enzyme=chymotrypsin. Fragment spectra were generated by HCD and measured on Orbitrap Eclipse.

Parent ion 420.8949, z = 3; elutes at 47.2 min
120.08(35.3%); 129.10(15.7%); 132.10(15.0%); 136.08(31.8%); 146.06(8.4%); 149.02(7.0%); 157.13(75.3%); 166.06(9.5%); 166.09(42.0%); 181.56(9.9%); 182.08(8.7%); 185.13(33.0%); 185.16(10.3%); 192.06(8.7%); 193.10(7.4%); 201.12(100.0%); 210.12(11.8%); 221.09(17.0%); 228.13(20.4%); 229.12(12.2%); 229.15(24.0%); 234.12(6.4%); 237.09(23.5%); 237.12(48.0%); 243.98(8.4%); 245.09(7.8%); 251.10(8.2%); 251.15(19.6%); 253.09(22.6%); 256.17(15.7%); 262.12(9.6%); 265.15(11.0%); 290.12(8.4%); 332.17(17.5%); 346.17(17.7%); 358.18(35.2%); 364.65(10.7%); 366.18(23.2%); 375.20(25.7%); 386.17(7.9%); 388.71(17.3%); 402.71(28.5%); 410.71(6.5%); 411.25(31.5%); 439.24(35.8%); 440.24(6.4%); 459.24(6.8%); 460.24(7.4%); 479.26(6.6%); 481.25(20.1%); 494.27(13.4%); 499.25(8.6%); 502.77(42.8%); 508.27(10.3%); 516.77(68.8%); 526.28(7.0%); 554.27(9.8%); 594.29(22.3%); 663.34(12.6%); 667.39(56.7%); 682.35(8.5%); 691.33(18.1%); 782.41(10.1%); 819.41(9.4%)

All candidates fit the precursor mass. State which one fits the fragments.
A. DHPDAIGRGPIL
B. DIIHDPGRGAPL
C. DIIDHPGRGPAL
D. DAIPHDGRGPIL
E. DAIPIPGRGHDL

It's B: DIIHDPGRGAPL. Series b and y, matched ions: 2 for A, 12 for B, 8 for C, 1 for D and 2 for E.

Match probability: 99%
Assigned peaks:
132.10	y1
229.15	y2
667.39	y7
782.41	y8
460.24	y9++
229.12	b2
479.26	b4
594.29	b5
691.33	b6
346.17	b6++
481.25	b9++
516.77	b10++
508.27	y10-NH3++
201.12	a2
366.18	internal-IHD
439.24	internal-PGRGA